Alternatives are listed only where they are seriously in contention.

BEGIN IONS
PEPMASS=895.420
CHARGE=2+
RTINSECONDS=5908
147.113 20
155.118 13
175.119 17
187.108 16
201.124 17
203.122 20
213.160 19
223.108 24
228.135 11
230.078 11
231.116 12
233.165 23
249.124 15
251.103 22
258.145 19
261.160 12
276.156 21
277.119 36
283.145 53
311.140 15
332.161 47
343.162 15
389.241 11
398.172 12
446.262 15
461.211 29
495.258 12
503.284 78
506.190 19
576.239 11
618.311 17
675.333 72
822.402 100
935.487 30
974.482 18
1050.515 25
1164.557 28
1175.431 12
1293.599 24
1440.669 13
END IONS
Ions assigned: 147.113 y(1) +K; 276.156 y(2) +E; 389.241 y(3) +L; 446.262 y(4) +G; 503.284 y(5) +G; 618.311 y(6) +D; 675.333 y(7) +G; 822.402 y(8) +F; 935.487 y(9) +I; 1050.515 y(10) +D; 1164.557 y(11) +N; 1293.599 y(12) +E; 1440.669 y(13) +F; 187.108 b(2) +VS; 258.145 y(2)-H2O; 332.161 b(3)-H2O; 223.108 internal SY-CO; 228.135 internal GGL; 230.078 internal ND; 233.165 internal IF-CO; 249.124 internal FE-CO; 251.103 internal SY; 261.160 internal IF; 277.119 internal FE; 283.145 internal YF-CO; 311.140 internal YF; 343.162 internal NDI; 398.172 internal SYF; 506.190 internal FEND
Best hit: VSYFENDIFGDGGLEK
ID confidence: 99%
Mods: none | Calculated mass: 1788.8206 Da | Matched intensity: 82% | From protein: Peptidase S8/S53 domain-containing protein (HMPREF0397_0100, D5RA65) | Protein positions: 461-476 | Taxon: Fusobacterium nucleatum

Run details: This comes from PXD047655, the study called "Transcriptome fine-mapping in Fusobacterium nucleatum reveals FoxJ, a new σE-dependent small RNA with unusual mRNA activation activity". Organism of origin: Fusobacterium nucleatum subsp. nucleatum ATCC 23726. Conditions of this sample: strain: ATCC 23726; material: cells; genome: NZ_CP028109.1. For digestion, trypsin was used. MS instrument: Orbitrap Fusion | fragmentation: HCD.